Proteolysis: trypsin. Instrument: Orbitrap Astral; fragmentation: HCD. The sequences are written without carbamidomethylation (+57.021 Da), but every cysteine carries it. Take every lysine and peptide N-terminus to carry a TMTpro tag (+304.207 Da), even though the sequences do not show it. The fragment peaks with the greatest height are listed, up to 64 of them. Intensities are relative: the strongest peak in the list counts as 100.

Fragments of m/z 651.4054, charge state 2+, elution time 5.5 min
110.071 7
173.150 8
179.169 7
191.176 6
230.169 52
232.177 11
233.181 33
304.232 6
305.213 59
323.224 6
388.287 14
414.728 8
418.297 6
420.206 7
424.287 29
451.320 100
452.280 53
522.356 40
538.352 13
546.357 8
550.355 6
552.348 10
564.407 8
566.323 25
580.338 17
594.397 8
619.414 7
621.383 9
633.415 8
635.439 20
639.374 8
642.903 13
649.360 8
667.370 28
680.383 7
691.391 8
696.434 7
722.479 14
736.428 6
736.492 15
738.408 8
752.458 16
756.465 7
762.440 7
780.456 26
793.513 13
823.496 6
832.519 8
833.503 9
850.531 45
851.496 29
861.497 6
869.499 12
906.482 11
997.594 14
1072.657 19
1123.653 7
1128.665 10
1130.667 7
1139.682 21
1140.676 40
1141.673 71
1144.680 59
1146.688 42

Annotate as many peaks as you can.
305.21 cleaved tag | 424.29 a_1 | 451.32 y_1 | 452.28 b_1 | 552.35 a_3 | 564.41 y_2 | 580.34 b_3 | 642.90 prec-NH3^2 | 722.48 y_4 | 738.41 b_5 | 793.51 y_5 | 823.50 a_6 | 832.52 y_6-H2O | 833.50 y_6-NH3 | 850.53 y_6 | 851.50 b_6

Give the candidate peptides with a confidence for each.
1) FGAGTLK (confidence 0.95)

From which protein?
Rab-like protein 3 (RABL3, Q5HYI8), residues 225 to 231.